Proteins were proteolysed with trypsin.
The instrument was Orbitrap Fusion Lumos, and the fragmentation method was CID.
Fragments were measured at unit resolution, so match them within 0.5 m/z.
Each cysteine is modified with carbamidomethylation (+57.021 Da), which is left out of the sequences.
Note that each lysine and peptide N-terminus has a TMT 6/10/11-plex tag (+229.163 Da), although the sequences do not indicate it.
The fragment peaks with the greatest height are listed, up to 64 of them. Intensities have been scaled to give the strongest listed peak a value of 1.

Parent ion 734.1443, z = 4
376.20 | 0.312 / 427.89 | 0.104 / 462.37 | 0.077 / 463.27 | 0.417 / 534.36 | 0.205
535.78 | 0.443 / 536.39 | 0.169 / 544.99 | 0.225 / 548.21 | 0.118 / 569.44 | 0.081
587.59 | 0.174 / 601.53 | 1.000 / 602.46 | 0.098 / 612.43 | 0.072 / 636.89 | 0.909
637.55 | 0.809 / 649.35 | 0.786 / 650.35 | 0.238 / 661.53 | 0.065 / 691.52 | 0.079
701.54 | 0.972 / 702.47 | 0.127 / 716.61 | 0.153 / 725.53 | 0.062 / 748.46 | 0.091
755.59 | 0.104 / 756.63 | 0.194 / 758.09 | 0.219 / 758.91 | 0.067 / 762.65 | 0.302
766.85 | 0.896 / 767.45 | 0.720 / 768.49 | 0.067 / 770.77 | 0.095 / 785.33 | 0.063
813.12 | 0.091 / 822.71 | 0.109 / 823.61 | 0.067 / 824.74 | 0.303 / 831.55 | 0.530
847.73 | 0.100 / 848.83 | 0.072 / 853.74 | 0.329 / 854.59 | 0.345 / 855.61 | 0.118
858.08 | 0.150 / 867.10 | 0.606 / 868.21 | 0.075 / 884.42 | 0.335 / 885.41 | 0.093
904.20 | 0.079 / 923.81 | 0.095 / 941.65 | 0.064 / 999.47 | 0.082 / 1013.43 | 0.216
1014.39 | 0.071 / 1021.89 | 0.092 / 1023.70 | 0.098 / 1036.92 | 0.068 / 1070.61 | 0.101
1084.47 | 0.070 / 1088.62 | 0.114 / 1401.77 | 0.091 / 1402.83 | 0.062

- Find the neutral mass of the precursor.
  The value is 2932.548 Da, the product of (m/z − 1.00728) and 4.

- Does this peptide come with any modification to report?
  Yes. Modification(s): oxidation on M8.

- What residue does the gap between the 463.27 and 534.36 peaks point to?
  The spacing of 71.09 matches alanine (A), whose residue mass is 71.04.

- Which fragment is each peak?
  y1 +K 376.20; y2 +S 463.27; y3 +A 534.36; y4 +D 649.35; y5 +V 748.46; y11++ 661.53; y13++ +PN 766.85; y14++ +E 831.55; y15++ +A 867.10; y16++ +L 923.81; b3 +ILL 569.44; b5 +SV 755.59; b6 +V 854.59; b6++ 427.89; b7 +S 941.65; b8 +M[+15.9949] 1088.62; b8++ 544.99; b9++ +L 601.53; b10++ +A 636.89; b11 +E 1401.77; b11++ 701.54; y13-H2O++ 758.09; y15-H2O++ 858.08; b8-H2O 1070.61; b19-H2O++ 1084.47; y4 isotope 650.35; b6 isotope 855.61; b11 isotope 1402.83

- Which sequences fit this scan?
    ILLSVVSM[+15.9949]LAEPNDESGANVDASK (firm, 99%)

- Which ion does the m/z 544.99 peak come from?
  The ion b8++ gives the peak at m/z 544.99; it corresponds to the first 8 residues (ILLSVVSM), charge 2+.

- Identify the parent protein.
  Ubiquitin-conjugating enzyme E2 G2 (UBE2G2, P60604), residues 119 to 142.

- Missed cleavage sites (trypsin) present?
  Zero.

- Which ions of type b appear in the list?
  b3, b5, b6, b7, b8, b9, b10 and b11.